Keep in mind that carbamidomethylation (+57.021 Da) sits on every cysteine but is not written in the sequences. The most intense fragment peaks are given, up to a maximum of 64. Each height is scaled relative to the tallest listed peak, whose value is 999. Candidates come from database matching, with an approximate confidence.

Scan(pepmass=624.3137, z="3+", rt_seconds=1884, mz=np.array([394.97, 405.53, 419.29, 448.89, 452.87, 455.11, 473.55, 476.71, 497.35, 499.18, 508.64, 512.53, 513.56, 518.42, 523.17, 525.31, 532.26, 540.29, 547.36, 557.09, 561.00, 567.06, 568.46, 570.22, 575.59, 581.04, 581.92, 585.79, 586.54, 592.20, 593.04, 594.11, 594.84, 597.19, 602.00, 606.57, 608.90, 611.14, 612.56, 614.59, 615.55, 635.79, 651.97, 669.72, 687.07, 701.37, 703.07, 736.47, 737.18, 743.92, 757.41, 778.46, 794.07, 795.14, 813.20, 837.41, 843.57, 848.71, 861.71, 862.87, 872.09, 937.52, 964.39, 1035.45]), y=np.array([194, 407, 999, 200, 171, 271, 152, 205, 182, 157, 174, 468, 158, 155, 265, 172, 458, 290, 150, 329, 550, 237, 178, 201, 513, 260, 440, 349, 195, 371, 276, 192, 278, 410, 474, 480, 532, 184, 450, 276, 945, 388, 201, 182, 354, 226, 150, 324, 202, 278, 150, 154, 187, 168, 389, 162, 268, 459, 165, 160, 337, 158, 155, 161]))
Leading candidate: DLFRPAHADYTYHHK
Assignment confidence: fairly confident
Molecular formula: C86H119N25O23 | Error: +15.1 ppm | Matched intensity: 14% | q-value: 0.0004 | Observed mass: 1869.919 Da | Residues the ladder does not order: D1-R4, P5-A6, Y10-K15
Fragment ions: 419.29 is b7^2 | 512.53 is b9^2 | 532.26 is b4 | 455.11 is b8^2 | 586.54 is y9^2 | 837.41 is b7

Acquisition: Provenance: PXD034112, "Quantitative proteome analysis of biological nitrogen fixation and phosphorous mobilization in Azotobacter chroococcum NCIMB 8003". The sample: organism: Azotobacter chroococcum; strain: NCIMB 8003; material: cells. Protease used: trypsin. Which instrument and fragmentation? Orbitrap Fusion and CID. MS2 resolution: low (0.5 m/z tolerance).